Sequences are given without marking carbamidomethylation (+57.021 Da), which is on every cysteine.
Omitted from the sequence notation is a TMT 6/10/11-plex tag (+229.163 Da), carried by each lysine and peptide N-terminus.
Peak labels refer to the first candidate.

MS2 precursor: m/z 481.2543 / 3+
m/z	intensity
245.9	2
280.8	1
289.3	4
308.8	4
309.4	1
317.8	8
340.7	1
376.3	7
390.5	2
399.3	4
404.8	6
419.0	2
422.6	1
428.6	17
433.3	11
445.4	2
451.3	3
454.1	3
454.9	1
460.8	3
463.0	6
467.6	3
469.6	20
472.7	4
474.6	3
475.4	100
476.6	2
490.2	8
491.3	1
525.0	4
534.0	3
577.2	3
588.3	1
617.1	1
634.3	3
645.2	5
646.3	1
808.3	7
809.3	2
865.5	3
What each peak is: 317.8 = y4^2+; 376.3 = y1; 399.3 = y5^2+; 404.8 = b5^2+; 433.3 = b6^2+; 467.6 = b7-18^2+; 475.4 = precursor-18^3+; 490.2 = y2; 491.3 = y2 13C; 577.2 = y3; 634.3 = y4; 645.2 = b4; 646.3 = b4 13C; 808.3 = b5; 809.3 = b5 13C; 865.5 = b6
Proposed peptide: DGWGYGSNK
Assignment confidence: near certain
Lower-ranked matches: none in contention
PTMs: only the fixed ones
Formula: C59[13C]8H98N14[15N]2O19
Matched intensity: 65%
From protein: Scaffold attachment factor B1 (Safb, D3YXK2)
Location: 818-826
Organism: Mus musculus
Residues the ladder does not order: D1-G4

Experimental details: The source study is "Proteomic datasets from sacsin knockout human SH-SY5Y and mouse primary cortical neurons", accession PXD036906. The sample comes from Mus musculus. The peptides come from proteins digested with trypsin. Fragmentation: CID. MS2 resolution: low (0.5 m/z tolerance).